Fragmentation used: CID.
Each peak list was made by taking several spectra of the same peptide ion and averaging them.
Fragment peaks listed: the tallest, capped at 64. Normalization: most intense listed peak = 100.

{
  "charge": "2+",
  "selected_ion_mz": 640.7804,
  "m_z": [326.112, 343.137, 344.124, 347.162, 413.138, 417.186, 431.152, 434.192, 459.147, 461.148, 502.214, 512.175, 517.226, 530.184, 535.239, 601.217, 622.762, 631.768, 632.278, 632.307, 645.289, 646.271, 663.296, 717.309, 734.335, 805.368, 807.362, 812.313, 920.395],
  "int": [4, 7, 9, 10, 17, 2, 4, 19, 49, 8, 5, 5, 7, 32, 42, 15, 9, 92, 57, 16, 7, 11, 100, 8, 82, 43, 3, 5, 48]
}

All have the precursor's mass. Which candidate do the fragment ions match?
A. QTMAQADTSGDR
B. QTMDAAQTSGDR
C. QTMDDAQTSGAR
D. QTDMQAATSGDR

The answer is B, QTMDAAQTSGDR. Looking at matched b and y ions, we get 4 for A, 7 for B, 2 for C and 4 for D.

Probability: 99%
Fragment ions: y3 at 347.162; y4 at 434.192; y5 at 535.239; y6 at 663.296; y7 at 734.335; y8 at 805.368; y9 at 920.395; y5-H2O at 517.226; y6-H2O at 645.289; y6-NH3 at 646.271; y7-NH3 at 717.309; b3-H2O at 343.137; b3-NH3 at 344.124; b4-NH3 at 459.147; b5-NH3 at 530.184; b6-NH3 at 601.217; precursor-H2O^2+ at 631.768; precursor-H2O^2+ 13C at 632.278